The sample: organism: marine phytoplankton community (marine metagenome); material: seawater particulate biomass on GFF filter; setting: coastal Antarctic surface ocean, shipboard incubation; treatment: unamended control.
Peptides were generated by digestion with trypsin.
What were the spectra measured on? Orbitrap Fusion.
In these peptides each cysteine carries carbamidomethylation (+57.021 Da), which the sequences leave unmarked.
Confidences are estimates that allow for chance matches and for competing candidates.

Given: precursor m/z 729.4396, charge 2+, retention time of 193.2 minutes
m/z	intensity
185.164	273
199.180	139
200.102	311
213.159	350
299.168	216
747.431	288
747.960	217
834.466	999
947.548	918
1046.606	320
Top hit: LVAQVISSLTASLR
Posterior probability: 90%
Formula: C64H116N18O20 | Monoisotopic mass: 1456.8613 Da | Bond coverage: 5 of 13 | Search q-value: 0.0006
Fragment annotation: 747.431 y7; 834.466 y8 +S; 947.548 y9 +I; 1046.606 y10 +V; 213.159 b2 +LV; 185.164 a2; 200.102 internal AQ; 299.168 internal VAQ